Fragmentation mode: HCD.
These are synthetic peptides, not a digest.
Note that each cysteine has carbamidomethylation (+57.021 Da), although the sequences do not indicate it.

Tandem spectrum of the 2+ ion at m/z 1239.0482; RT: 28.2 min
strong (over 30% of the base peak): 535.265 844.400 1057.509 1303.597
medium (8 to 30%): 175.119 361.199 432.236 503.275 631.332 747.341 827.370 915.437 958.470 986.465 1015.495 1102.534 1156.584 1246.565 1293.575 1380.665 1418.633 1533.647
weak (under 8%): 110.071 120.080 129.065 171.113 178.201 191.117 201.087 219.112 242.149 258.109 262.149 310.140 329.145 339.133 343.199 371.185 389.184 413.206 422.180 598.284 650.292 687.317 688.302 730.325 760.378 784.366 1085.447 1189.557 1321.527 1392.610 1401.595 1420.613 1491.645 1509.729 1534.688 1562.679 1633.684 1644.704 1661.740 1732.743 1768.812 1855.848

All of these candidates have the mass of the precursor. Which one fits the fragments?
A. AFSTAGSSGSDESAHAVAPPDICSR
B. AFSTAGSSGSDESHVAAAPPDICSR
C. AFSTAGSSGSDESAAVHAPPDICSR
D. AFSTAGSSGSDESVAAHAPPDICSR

The answer is B. Matched b and y fragment ions: 15 for A, 21 for B, 15 for C and 15 for D.

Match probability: 0.99
Fragment ions:
844.400	y(7)
535.265	y(4)
1057.509	y(10)
915.437	y(8)
986.465	y(9)
175.119	y(1)
1156.584	y(11)
827.370	y(7)-NH3
747.341	y(6)
1380.665	y(13)
1420.613	b(15)
1321.527	b(14)
171.113	int VA
1491.645	b(16)
219.112	b(2)
650.292	y(5)
191.117	a(2)
120.080	F immonium
1509.729	y(14)
242.149	int VAA
1562.679	b(17)
422.180	y(3)
389.184	b(4)-H2O
1392.610	a(15)
730.325	y(6)-NH3
1633.684	b(18)
1768.812	y(17)
262.149	y(2)
1855.848	y(18)
129.065	int AG
110.071	H immonium
310.140	int PPD